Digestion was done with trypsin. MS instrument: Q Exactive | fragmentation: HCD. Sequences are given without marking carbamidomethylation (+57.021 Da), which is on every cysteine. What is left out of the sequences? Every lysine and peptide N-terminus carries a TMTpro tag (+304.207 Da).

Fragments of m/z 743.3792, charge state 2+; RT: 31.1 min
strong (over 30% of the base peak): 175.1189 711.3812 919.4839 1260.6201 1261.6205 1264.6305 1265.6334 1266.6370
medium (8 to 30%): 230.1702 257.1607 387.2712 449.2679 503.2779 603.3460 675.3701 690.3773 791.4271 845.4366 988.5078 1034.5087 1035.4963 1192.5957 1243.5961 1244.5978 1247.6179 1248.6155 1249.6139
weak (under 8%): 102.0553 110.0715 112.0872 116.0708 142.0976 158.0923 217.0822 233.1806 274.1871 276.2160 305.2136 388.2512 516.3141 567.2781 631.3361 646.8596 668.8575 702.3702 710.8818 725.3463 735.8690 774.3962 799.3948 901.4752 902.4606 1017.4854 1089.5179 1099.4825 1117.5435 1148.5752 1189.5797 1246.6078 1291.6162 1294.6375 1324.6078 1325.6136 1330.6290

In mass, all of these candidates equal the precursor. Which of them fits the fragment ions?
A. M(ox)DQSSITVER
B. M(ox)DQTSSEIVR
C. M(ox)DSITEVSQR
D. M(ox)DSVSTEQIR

B fits best. Matched b and y ion counts: 5 for A, 11 for B, 4 for C and 4 for D.

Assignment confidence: firm, 99%
What each peak is:
* 102.0553 = Imm-E
* 112.0872 = Imm-R-NH3
* 158.0923 = y1-NH3
* 175.1189 = y1
* 257.1607 = y2-NH3
* 274.1871 = y2
* 305.2136 = intact tag
* 387.2712 = y3
* 503.2779 = b2-CH4SO
* 516.3141 = y4
* 567.2781 = b2
* 603.3460 = y5
* 631.3361 = b3-CH4SO
* 690.3773 = y6
* 711.3812 = precursor-CH4SO++
* 774.3962 = y7-NH3
* 791.4271 = y7
* 901.4752 = y8-H2O
* 902.4606 = y8-NH3
* 919.4839 = y8
* 1017.4854 = y9-NH3
* 1034.5087 = y9
* 1035.4963 = b7-CH4SO
* 1099.4825 = b7
* 1148.5752 = b8-CH4SO